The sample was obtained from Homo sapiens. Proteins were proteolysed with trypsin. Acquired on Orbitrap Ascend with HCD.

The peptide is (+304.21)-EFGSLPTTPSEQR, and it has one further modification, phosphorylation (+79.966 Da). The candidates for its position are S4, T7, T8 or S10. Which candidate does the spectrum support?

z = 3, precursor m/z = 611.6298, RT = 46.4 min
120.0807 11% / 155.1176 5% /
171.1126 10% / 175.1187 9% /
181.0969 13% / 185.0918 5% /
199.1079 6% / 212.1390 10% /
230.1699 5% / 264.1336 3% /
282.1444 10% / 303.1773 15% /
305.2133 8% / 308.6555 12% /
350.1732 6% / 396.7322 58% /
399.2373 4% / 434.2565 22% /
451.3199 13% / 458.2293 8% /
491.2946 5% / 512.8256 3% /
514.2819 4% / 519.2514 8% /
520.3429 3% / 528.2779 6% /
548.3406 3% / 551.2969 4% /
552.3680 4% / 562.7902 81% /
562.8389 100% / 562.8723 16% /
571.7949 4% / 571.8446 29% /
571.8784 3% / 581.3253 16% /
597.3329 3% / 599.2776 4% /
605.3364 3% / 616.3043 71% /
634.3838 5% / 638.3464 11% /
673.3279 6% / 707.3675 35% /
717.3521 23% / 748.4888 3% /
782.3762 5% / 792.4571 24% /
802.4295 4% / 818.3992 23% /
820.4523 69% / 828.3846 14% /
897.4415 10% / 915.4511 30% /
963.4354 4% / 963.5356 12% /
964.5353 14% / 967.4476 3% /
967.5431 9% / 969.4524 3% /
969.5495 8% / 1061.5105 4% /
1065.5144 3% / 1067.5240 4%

The modification is placed on S4, which gives (+304.21)-EFGS(+79.97)LPTTPSEQR. y8²⁺ at 458.2293, y7 at 818.3992 and y8 at 915.4511: consistent with S4, not with T7. Fits S4, not T8: y6 at 717.3521, y7 at 818.3992 and y8 at 915.4511. ion(s): y5 at 616.3043, y7 at 818.3992 and y8 at 915.4511 | fits: S4 | does not fit: S10.

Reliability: 0.99
Identified fragments: 120.0807: Imm-F | 171.1126: internal PT-CO | 175.1187: y1 | 181.0969: internal PT-H2O | 185.0918: internal PS | 199.1079: internal PT | 303.1773: y2 | 305.2133: whole tag | 308.6555: y5²⁺ | 350.1732: y6-H2O²⁺ | 434.2565: b1 | 458.2293: y8²⁺ | 519.2514: y4 | 581.3253: b2 | 599.2776: y5-NH3 | 616.3043: y5 | 638.3464: b3 | 707.3675: b4-H3PO4 | 717.3521: y6 | 818.3992: y7 | 820.4523: b5-H3PO4 | 897.4415: y8-H2O | 915.4511: y8